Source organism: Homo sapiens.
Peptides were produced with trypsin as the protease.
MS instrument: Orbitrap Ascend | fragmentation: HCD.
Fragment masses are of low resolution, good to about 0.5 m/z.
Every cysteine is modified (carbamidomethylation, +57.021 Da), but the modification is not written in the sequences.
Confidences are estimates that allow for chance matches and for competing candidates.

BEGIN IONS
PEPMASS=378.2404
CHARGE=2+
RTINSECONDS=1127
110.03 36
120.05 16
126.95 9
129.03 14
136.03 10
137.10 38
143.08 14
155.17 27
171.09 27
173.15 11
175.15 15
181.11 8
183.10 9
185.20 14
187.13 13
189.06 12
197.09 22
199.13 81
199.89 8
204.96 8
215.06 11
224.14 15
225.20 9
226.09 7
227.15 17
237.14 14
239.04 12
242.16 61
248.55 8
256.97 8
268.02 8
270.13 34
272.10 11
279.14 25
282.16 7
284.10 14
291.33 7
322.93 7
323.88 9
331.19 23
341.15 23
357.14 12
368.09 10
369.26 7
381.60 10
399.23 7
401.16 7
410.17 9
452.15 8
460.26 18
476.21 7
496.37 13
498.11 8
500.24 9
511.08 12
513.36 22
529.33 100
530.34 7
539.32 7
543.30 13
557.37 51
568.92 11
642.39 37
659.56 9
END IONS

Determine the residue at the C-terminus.
Lysine [K].

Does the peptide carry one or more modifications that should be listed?
Yes. Mods: a heavy SILAC label on K7.

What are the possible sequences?
LISTVSK[Label:13C(6)15N(2)] (confident, 99%)

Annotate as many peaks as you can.
y1 +K[Label:13C(6)15N(2)] 155.17 | y2 +S 242.16 | y3 +V 341.15 | y5 +ST 529.33 | y6 +I 642.39 | b2 +LI 227.15 | y1-H2O 137.10 | y2-H2O 224.14 | b5-H2O 496.37 | a2 199.13 | y5 iso1 530.34

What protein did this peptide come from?
RRP15-like protein (RRP15, Q9Y3B9), residues 201 to 207.